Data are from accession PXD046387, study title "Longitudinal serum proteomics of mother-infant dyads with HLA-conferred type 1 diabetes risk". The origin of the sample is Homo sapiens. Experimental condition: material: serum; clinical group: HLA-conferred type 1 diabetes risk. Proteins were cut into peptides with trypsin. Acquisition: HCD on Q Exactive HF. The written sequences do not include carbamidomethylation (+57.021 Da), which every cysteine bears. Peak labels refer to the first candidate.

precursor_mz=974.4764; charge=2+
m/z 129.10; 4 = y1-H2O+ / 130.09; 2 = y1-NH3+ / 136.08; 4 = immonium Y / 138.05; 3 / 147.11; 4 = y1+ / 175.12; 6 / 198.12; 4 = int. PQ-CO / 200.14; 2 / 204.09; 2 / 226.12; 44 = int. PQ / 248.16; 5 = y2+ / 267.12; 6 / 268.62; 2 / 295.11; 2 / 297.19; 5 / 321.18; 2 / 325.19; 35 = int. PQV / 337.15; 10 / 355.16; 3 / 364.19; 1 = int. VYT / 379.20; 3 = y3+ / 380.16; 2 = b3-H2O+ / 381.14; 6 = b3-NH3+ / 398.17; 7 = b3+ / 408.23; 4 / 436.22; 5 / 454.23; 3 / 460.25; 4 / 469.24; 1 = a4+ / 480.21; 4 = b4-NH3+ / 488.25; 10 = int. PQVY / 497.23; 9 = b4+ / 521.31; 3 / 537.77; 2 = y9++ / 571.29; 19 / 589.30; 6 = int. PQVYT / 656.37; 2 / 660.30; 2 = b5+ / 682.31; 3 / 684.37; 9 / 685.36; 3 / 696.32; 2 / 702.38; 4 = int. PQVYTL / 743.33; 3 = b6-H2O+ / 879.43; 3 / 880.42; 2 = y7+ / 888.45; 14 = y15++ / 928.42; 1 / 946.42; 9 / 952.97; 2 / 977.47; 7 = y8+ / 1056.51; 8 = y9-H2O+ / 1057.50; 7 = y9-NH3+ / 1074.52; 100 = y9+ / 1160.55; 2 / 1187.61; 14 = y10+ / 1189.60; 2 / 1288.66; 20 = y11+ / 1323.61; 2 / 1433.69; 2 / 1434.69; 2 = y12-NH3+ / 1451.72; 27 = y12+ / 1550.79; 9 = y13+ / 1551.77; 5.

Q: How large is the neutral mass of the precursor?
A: First m/z − 1.00728, then × 2: 1946.938 Da.

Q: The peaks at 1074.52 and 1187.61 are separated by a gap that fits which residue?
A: Gap: 113.09 | Match: leucine or isoleucine (L/I) | Residue mass: 113.08

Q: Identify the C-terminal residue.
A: Lysine, written K.

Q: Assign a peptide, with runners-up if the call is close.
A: [Carbamyl]-EPQVYTLPPSREEMTK (strong)

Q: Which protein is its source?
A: Immunoglobulin heavy constant gamma 2 (IGHG2, P01859), residues 224 to 239; the same sequence is also encoded elsewhere (other genes: 1).

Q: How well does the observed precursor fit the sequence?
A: The calculated value is m/z 974.4777, and the resulting error is -1.3 ppm.

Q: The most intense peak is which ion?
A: Ion y9+ is the peak at m/z 1074.52: the last 9 residues (PPSREEMTK), charge 1+.